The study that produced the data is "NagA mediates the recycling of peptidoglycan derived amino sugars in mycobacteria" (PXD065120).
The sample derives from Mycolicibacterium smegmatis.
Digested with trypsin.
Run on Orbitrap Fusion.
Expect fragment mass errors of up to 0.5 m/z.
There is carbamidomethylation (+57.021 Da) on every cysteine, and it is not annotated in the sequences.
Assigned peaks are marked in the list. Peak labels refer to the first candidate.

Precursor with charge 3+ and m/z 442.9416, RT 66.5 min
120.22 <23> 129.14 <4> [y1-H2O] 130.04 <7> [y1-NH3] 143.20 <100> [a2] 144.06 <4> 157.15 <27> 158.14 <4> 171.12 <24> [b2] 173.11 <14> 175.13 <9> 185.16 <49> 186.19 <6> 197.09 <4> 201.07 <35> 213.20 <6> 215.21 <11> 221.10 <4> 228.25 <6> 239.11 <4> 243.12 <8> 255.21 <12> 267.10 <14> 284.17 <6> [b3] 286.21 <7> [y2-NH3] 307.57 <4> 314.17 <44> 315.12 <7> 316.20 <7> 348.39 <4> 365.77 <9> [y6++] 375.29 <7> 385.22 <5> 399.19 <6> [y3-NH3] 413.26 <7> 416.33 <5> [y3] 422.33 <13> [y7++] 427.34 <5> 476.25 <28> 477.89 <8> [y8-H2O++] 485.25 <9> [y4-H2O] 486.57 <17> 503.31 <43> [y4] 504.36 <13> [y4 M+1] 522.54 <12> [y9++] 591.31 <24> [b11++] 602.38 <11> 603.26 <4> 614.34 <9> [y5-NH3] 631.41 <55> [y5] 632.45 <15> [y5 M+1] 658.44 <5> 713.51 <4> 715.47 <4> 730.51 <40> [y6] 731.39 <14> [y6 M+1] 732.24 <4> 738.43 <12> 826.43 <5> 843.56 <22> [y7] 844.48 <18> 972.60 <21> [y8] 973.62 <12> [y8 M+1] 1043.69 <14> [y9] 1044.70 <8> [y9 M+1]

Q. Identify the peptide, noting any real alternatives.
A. AVIAELVQSLRK
Estimated confidence: near certain

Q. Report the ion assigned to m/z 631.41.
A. m/z 631.41, ion y5, the last 5 residues (QSLRK), charge 1+.

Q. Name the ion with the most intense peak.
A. At m/z 143.20: a2, corresponding to the first 2 residues (AV), charge 1+, minus CO.

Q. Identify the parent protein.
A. Acetolactate synthase (ilvB, I7FZV4), residues 357 to 368.

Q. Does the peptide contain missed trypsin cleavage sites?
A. Yes: after R11 (1 in all).